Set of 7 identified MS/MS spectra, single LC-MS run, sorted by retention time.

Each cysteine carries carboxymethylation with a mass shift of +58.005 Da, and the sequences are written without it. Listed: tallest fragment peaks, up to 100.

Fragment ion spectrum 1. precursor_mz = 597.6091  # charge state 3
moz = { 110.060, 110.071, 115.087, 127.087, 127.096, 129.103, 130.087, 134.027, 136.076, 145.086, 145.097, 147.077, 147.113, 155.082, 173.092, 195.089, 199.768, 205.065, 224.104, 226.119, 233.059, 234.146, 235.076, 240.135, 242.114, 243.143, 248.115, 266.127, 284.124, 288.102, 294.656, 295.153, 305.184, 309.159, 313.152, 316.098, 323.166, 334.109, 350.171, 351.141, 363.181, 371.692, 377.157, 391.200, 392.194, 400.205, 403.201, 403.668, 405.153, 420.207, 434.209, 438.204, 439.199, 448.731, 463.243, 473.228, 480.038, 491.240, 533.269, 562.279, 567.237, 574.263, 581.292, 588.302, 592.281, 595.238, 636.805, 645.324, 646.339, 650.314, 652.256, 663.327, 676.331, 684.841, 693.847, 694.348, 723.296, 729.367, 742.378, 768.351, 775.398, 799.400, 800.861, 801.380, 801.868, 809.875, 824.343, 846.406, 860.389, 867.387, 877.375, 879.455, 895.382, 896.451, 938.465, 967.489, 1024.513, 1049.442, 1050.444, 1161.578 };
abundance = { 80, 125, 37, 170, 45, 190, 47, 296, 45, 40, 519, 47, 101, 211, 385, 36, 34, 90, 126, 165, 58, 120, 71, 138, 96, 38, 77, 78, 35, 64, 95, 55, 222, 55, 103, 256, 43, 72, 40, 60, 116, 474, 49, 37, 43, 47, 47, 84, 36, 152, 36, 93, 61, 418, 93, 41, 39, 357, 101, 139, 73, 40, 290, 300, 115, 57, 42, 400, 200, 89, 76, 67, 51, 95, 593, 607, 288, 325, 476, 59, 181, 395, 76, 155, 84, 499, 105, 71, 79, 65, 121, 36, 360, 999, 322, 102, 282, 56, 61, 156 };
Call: ATCAPQHGAPGPGPADASK (very high, 99%)
Modified residues: only the fixed ones; Precursor error: +0.1 ppm; Cleavages seen: 16 of 18; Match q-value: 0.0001; From protein: Filamin-A (FLNA, P21333); Taxon: Homo sapiens
Fragment ions:
* 896.451 = y10
* 694.348 = y15++ isotope
* 693.847 = y15++
* 145.097 = a2
* 809.875 = y17++
* 742.378 = y8
* 371.692 = y8++
* 448.731 = y10++
* 645.324 = y7
* 799.400 = y9
* 173.092 = b2
* 895.382 = b9
* 491.240 = internal PQHGA
* 729.367 = y16++
* 588.302 = y6
* 581.292 = y13++
* 1024.513 = y12
* 316.098 = b3-H2O
* 305.184 = y3
* 155.082 = b2-H2O
* 129.103 = y1-H2O
* 226.119 = internal PQ
* 1161.578 = y13
* 420.207 = y4
* 110.071 = imm(H)
* 877.375 = b9-H2O
* 234.146 = y2
* 363.181 = y8-NH3++
* 824.343 = b8
* 967.489 = y11
* 147.113 = y1
* 294.656 = y6++
* 684.841 = y15-H2O++
* 438.204 = internal PGPAD
* 205.065 = internal CA-CO
* 403.668 = b8-H2O++
* 860.389 = y18++
* 266.127 = internal QH
* 800.861 = y17-H2O++
* 334.109 = b3
* 867.387 = a9
* 1050.444 = b11 isotope
* 233.059 = internal CA
* 1049.442 = b11
* 309.159 = internal PGPG
* 130.087 = y1-NH3
* 400.205 = y9++
* 323.166 = y7++
* 636.805 = y14-NH3++
* 391.200 = y9-H2O++
* 405.153 = b4
* 195.089 = internal HG
* 284.124 = internal PAD

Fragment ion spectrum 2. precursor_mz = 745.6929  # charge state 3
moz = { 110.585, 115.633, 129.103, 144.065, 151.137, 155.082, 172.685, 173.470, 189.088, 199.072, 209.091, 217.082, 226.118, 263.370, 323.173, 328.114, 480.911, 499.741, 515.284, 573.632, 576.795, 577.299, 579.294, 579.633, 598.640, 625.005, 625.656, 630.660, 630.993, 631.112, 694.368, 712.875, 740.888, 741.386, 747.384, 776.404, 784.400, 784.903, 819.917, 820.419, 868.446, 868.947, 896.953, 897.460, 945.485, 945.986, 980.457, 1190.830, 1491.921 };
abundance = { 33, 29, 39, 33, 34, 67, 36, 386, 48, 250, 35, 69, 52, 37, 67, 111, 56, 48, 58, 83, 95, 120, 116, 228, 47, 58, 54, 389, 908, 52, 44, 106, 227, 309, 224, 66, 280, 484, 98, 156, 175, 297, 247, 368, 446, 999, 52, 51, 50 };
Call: DTEPGPASGGTLGPSGEEAPRPR (high, 90%)
Modified residues: none; Precursor error: +0.2 ppm; Cleavages seen: 8 of 22; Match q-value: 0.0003; From protein: Protein MTSS 2 (MTSS2, Q765P7); Taxon: Homo sapiens
Fragment ions:
* 945.986 = y20++ isotope
* 784.903 = y16++ isotope
* 945.485 = y20++
* 630.660 = y20+++
* 897.460 = y19++ isotope
* 741.386 = y15++ isotope
* 868.947 = y18++ isotope
* 784.400 = y16++
* 199.072 = b2-H2O
* 896.953 = y19++
* 740.888 = y15++
* 868.446 = y18++
* 820.419 = y17++ isotope
* 577.299 = y11++ isotope
* 328.114 = b3-H2O
* 819.917 = y17++
* 576.795 = y11++
* 217.082 = b2
* 323.173 = internal PGPA
* 226.118 = internal GPA
* 189.088 = a2

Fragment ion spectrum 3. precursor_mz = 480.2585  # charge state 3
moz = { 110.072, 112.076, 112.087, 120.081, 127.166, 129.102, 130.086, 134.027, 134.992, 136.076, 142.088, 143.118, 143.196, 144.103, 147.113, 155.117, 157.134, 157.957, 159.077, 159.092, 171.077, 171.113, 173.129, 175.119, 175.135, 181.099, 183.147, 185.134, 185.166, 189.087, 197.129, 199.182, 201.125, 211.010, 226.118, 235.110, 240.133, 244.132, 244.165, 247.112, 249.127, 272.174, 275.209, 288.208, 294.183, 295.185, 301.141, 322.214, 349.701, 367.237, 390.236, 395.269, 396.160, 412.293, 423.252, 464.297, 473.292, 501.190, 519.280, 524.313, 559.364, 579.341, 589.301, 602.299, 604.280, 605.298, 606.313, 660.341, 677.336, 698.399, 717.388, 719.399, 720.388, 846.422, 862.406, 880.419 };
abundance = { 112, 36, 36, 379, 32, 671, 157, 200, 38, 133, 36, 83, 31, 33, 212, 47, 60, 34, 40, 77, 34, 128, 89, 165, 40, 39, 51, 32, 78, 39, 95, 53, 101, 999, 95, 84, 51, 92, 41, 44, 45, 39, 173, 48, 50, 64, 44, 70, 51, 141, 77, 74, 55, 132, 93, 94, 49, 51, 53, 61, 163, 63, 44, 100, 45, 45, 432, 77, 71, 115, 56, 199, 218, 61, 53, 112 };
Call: KAVLFCLSEDKK (very high, 99%)
Modified residues: only the fixed ones; Precursor error: -0.1 ppm; Cleavages seen: 8 of 11; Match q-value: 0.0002; From protein: Cofilin-1 (CFL1, P23528); Taxon: Homo sapiens
Fragment ions:
* 129.102 = y1-H2O
* 606.313 = y5
* 120.081 = imm(F)
* 720.388 = b6
* 147.113 = y1
* 719.399 = y6
* 275.209 = y2
* 559.364 = b5
* 130.086 = y1-NH3
* 412.293 = b4
* 880.419 = y7
* 390.236 = y3
* 395.269 = b4-NH3
* 519.280 = y4
* 862.406 = y7-H2O

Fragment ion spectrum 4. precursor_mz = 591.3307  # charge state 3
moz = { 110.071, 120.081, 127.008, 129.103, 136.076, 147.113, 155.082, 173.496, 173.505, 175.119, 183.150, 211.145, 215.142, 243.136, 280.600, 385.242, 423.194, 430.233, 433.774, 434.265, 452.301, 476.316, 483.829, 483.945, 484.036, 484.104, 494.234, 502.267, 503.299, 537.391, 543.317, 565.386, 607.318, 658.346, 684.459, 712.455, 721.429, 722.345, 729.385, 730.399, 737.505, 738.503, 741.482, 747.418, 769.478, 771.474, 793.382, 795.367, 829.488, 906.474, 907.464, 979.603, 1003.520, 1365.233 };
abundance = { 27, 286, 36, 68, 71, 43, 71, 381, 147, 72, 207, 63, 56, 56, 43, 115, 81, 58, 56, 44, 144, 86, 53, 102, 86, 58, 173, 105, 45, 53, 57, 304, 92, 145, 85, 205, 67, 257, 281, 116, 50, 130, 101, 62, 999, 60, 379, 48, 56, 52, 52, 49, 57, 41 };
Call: RPVVLFGPIADIAM(+15.99)EK (very high, 99%)
Modified residues: oxidation on M14; Precursor error: +0.0 ppm; Cleavages seen: 11 of 15; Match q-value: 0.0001; From protein: Tight junction protein 2 (TJP2, Q9UDY2); Taxon: Homo sapiens
Fragment ions:
* 769.478 = b7
* 793.382 = y7
* 565.386 = b5
* 120.081 = imm(F)
* 729.385 = y7-CH4SO
* 722.345 = y6
* 183.150 = internal PI-CO
* 712.455 = b6
* 494.234 = y4
* 658.346 = y6-CH4SO
* 452.301 = b4
* 385.242 = b7++
* 502.267 = y9++
* 741.482 = a7
* 607.318 = y5
* 684.459 = a6
* 423.194 = y3
* 155.082 = internal GP
* 129.103 = y1-H2O
* 211.145 = internal PI
* 430.233 = y4-CH4SO
* 1003.520 = y9
* 543.317 = y5-CH4SO
* 433.774 = b8++
* 537.391 = a5
* 906.474 = y8
* 147.113 = y1

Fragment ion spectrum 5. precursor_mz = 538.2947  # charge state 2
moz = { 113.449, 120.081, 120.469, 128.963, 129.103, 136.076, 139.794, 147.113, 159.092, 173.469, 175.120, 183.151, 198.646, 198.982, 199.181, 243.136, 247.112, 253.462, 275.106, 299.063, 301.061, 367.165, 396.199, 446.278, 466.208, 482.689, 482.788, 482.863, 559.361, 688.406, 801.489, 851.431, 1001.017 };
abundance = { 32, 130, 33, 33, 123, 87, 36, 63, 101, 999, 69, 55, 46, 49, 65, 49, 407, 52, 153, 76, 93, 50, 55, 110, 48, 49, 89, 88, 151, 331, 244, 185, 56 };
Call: CLIEILASR (very high, 99%)
Modified residues: only the fixed ones; Precursor error: +0.5 ppm; Cleavages seen: 5 of 8; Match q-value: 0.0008
Fragment ions:
* 247.112 = a2
* 688.406 = y6
* 801.489 = y7
* 275.106 = b2
* 559.361 = y5
* 446.278 = y4
* 175.120 = y1

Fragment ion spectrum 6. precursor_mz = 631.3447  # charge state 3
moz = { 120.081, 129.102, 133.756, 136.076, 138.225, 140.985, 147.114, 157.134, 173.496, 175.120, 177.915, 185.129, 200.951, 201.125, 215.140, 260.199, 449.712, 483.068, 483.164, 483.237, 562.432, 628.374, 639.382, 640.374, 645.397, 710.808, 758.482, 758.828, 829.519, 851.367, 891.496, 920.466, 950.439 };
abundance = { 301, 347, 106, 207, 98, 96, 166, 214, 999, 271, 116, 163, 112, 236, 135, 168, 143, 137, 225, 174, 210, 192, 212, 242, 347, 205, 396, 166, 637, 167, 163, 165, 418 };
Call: LKDFGECVIALQASVIK (high, 90%)
Modified residues: only the fixed ones; Precursor error: -0.1 ppm; Cleavages seen: 7 of 16; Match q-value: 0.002; From protein: Tyrosine-protein kinase BAZ1B (BAZ1B, Q9UIG0); Taxon: Homo sapiens
Fragment ions:
* 829.519 = y8
* 950.439 = b8
* 758.482 = y7
* 129.102 = y1-H2O
* 645.397 = y6
* 120.081 = imm(F)
* 628.374 = y6-NH3
* 260.199 = y2
* 851.367 = b7
* 147.114 = y1
* 215.140 = y4-NH3++

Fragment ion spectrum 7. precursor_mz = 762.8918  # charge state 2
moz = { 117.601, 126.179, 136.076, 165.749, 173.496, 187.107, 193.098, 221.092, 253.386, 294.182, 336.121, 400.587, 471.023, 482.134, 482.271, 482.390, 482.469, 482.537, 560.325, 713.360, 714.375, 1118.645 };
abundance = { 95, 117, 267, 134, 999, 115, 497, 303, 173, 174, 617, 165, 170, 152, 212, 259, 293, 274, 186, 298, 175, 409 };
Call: GYDAPLCNLLLFK (high, 90%)
Modified residues: only the fixed ones; Precursor error: -0.2 ppm; Cleavages seen: 4 of 12; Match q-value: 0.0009; From protein: Long-chain-fatty-acid--CoA ligase 4 (ACSL4, O60488); Taxon: Homo sapiens
Fragment ions:
* 336.121 = b3
* 193.098 = a2
* 1118.645 = y9
* 221.092 = b2
* 136.076 = imm(Y)
* 294.182 = y2

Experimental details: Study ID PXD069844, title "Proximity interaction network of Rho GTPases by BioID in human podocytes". Biological source: Homo sapiens. Experimental condition: material: immortalized podocytes, streptavidin pulldown; treatment: BioID bait Rac1; genotype: wild type. Proteolysis: trypsin. Spectrometer: Orbitrap Fusion.